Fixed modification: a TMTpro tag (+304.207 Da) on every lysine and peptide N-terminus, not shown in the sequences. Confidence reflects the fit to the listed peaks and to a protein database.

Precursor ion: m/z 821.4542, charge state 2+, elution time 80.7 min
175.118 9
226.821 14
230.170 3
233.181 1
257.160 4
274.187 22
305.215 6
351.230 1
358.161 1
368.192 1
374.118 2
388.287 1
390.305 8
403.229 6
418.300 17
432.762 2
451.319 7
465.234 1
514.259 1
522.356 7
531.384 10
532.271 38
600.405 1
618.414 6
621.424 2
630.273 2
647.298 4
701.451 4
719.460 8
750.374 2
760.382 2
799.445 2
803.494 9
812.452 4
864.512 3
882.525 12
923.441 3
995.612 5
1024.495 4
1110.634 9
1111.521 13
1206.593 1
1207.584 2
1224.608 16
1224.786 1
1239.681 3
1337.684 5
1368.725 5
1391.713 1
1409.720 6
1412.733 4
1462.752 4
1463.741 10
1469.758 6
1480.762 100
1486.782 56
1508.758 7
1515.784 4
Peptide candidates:
1. LLSTYIDEEVR	99%
Modifications: only the fixed ones
Molecular formula: C67[13C]7H121N15[15N]2O24
Calculated mass: 1640.8946 Da
Error: -0.5 ppm
Share of listed intensity explained: 48%
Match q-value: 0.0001
From protein: Ribonucleoside-diphosphate reductase (nrdA, Q6MLM3)
Order taken from the database: none
Fragment ions: 175.118 (y1), 257.160 (y2-17), 274.187 (y2), 305.215 (tag ion), 358.161 (int(IDE)), 374.118 (int(DEE)), 390.305 (a1), 403.229 (y3), 418.300 (b1), 465.234 (int(LSTY)), 514.259 (y4-18), 531.384 (b2), 532.271 (y4), 600.405 (b3-18), 618.414 (b3), 630.273 (y5-17), 647.298 (y5), 701.451 (b4-18), 719.460 (b4), 760.382 (y6), 812.452 (precursor-18^2), 864.512 (b5-18), 882.525 (b5), 923.441 (y7), 995.612 (b6), 1024.495 (y8), 1110.634 (b7), 1111.521 (y9), 1206.593 (y10-18), 1207.584 (y10-17), 1224.608 (y10), 1239.681 (b8), 1368.725 (b9)

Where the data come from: Species: Bdellovibrio bacteriovorus HD100. Experimental condition: strain: HD100 and K-12 MG1655; material: cell pellet; genotype: wild type; medium: Ca/HEPES buffer. Proteins were subjected to digestion with trypsin. Acquisition instrument: Orbitrap Fusion Lumos.